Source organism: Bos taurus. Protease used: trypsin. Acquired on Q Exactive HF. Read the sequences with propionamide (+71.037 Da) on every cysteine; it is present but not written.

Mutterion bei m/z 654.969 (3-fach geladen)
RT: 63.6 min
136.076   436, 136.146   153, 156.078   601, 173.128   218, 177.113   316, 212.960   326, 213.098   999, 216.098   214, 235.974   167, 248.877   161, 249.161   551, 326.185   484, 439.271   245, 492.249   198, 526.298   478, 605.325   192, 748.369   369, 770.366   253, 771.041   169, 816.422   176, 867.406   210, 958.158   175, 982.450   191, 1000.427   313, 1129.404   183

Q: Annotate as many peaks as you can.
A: 136.076 -> immonium Y; 156.078 -> y1; 213.098 -> y2; 216.098 -> int. SQ; 249.161 -> a2; 326.185 -> y3; 439.271 -> y4; 492.249 -> b4; 526.298 -> y5; 605.325 -> b5; 770.366 -> y7; 816.422 -> b8-H2O; 1000.427 -> y9

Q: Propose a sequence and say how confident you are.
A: YISQISAAEDDDESLLGH - 99%

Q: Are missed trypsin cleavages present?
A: No, none.

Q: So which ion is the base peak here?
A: The ion at m/z 213.098 is y2, corresponding to the last 2 residues (GH), charge 1+.

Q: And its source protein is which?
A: Adenosine 5'-monophosphoramidase HINT1 (HINT1, P62958), residues 59 to 76; number of other genes with the same peptide: 2.